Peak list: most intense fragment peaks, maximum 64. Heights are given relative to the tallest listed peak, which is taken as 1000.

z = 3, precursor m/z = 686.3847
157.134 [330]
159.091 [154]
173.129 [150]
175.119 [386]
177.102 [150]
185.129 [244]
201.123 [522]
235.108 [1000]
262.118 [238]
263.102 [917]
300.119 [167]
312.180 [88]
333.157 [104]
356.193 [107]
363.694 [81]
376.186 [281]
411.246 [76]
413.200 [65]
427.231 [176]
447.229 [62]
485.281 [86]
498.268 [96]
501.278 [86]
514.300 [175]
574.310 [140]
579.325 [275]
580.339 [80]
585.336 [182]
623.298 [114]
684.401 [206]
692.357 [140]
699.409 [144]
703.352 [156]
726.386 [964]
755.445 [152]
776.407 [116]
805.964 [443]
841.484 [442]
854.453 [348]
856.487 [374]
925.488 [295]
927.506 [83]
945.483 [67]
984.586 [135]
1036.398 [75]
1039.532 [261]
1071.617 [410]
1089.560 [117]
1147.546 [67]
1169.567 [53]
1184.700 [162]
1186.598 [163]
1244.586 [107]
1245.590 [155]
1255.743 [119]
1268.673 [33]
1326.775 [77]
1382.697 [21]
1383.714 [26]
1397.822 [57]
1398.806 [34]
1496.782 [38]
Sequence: DFLAGGVAAAISKTAVAPIER
Confidence in the match: confident, 99%
PTMs: none; Chemical formula: C92H153N25O28; Monoisotopic mass: 2056.1317 Da; Precursor error: +0.3 ppm; Matched intensity: 51%; Bonds covered: 15 of 20; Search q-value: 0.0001; Source protein: ADP/ATP translocase 2 (Slc25a5, P51881); Residues: 11-31; Observed mass: 2056.132 Da
Fragment matches: 175.12 (y1), 514.30 (y4), 585.34 (y5), 684.40 (y6), 755.45 (y7), 856.49 (y8), 984.59 (y9), 1071.62 (y10), 1184.70 (y11), 1255.74 (y12), 1326.78 (y13), 1397.82 (y14), 699.41 (y14++), 805.96 (y17++), 841.48 (y18++), 263.10 (b2), 376.19 (b3), 447.23 (b4), 235.11 (a2), 173.13 (internal IS-CO), 201.12 (internal IS)
Further peaks fit a co-eluting peptide: ALFNAQFGSIFR [z=2] - 185.13 (b2), 579.33 (y5), 854.45 (y7), 925.49 (y8), 1039.53 (y9), 1186.60 (y10)

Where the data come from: Sample from Mus musculus. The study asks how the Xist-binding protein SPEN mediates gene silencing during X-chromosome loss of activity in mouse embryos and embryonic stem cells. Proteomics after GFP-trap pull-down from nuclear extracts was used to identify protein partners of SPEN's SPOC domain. Sample conditions: material: nuclear extract; extract: GFP-trap immunoprecipitate. Proteins were subjected to digestion with trypsin. Instrument = Q Exactive HF-X; fragmentation = HCD.